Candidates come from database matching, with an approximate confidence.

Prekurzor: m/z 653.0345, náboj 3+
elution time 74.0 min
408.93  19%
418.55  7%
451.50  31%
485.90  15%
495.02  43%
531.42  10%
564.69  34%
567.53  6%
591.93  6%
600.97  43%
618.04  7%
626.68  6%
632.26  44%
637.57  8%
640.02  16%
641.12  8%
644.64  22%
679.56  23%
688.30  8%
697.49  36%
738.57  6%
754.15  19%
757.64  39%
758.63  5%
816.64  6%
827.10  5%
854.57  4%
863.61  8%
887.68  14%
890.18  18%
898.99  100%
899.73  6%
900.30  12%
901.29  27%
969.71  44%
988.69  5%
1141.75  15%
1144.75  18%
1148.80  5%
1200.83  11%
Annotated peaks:
969.71,b6
600.97,y8²⁺
495.02,y6²⁺
757.64,b4
697.49,b10²⁺
564.69,y2
451.50,y1
679.56,y3
644.64,b3
408.93,y4²⁺
754.15,b11²⁺
640.02,b9²⁺
1141.75,b8
1200.83,y8
531.42,b2
816.64,y4
591.93,y8-H2O²⁺
626.68,b3-H2O
758.63,b4+i
988.69,y6
854.57,b5
Candidate: (tmtpro)-PEILPDGDHDLK(tmtpro) (near certain, 99%)
Chemical formula: C75[13C]14H143N17[15N]4O27; Calculated mass: 1956.0813 Da; Error: +0.2 ppm; Bonds covered: 9 of 11; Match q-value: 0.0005; Peptide ends: one end was not made by the enzyme; Order not fixed by the main ion series: P1-E2, G7-D8

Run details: This sample is of Mus musculus origin. The proteins underwent trypsin digestion. Fragmentation by CID; spectra measured on Orbitrap Eclipse. MS2 resolution: low (0.5 m/z tolerance).